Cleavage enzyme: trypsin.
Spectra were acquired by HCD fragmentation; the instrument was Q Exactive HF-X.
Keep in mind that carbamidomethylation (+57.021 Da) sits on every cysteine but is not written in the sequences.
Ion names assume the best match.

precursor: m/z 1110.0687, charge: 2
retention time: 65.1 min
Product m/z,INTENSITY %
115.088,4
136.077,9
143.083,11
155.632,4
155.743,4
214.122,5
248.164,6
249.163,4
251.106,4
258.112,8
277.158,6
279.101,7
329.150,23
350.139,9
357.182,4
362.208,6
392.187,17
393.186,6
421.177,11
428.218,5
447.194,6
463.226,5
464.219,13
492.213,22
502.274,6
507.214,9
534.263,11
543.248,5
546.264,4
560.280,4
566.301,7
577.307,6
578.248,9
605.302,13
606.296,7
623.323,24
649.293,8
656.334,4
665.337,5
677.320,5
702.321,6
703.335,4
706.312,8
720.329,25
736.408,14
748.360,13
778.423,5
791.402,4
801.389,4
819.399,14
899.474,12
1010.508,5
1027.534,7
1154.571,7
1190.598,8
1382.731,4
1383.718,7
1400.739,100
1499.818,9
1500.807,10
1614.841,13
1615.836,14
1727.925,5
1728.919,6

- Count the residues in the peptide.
  Number of residues: 20.

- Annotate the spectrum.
  a2 115.088
Y immonium 136.077
b2 143.083
b3 214.122
y2 248.164
YL-CO internal 249.163
DY-CO internal 251.106
AAD internal 258.112
YL internal 277.158
DY internal 279.101
b4 329.150
ADY internal 350.139
y3 362.208
DYL internal 392.187
AADY internal 421.177
ADYL internal 463.226
a5 464.219
b5 492.213
PLYQ internal 502.274
DYLD internal 507.214
y5 566.301
a6 577.307
b6 605.302
y6-NH3 606.296
y6 623.323
PLYQY internal 665.337
b7-H2O 702.321
b7 720.329
y7 736.408
PLYQYL internal 778.423
a8 791.402
b8-H2O 801.389
b8 819.399
y8 899.474
y9-NH3 1010.508
y9 1027.534
y10 1190.598
y12-H2O 1382.731
y12-NH3 1383.718
y12 1400.739
y13 1499.818
y14 1614.841
y14 13C 1615.836
y15 1727.925
y15 13C 1728.919

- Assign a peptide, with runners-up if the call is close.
  AAADYLDVPLYQYLGGFNTK 99%

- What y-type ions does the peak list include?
  y2, y3, y5, y6, y7, y8, y9, y10, y12, y13, y14 and y15.

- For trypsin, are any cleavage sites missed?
  None.

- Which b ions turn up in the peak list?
  b2, b3, b4, b5, b6, b7 and b8.

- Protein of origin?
  Enolase (eno, A0A2R7ZY60, Carnobacterium divergens), residues 121 to 140; it is shared, with other genes numbering 1.